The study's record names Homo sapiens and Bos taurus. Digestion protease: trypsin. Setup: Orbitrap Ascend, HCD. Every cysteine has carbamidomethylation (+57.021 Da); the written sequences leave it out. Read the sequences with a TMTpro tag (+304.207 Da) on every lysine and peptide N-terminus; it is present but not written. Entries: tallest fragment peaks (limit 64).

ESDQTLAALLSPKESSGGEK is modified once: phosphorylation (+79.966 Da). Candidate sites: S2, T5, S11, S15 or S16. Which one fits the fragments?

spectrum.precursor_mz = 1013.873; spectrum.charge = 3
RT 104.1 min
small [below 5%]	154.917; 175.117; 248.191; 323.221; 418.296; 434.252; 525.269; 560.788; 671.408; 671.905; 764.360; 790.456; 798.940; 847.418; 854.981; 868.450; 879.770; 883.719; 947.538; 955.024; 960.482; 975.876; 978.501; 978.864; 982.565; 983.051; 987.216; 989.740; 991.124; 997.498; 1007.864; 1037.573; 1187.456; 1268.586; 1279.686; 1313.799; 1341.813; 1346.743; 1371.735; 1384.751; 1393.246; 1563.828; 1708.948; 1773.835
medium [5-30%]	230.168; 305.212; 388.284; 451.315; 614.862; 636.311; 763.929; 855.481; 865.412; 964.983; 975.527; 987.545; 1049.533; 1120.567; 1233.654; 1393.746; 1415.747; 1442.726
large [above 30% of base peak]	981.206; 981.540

Modification at S11 explains y(9) 2+ at 763.929, y(6) at 868.450 and y(7) at 997.498; modification at S15 does not. The assignment to S11 agrees with y(9) 2+ at 763.929, y(6) at 868.450 and y(7) at 997.498, while the assignment to S16 does not. Localization to S11 is in line with b(7) at 1049.533, b(8) at 1120.567 and b(9) at 1233.654; localization to T5 is not. ESDQTLAALLS[+79.9663]PKESSGGEK, modified at S11.

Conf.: firm, 99%
Annotation:
y(1)	451.315
y(6)	868.450
y(7)	997.498
y(9) 2+	763.929
y(10) 2+	847.418
b(1)	434.252
b(3)	636.311
b(4)	764.360
b(5)	865.412
b(6)	978.501
b(7)	1049.533
b(8)	1120.567
b(9)	1233.654
b(10)	1346.743
y(11)-H3PO4	1708.948
y(11)-H3PO4 2+	854.981
y(14)-H3PO4 2+	982.565
b(6)-H2O	960.482
b(11)-H3PO4	1415.747
b(14)-H3PO4 2+	1037.573
p-H3PO4 3+	981.206
p-H2O 3+	1007.864
cleaved tag	305.212
p-H3PO4 3+ 13C	981.540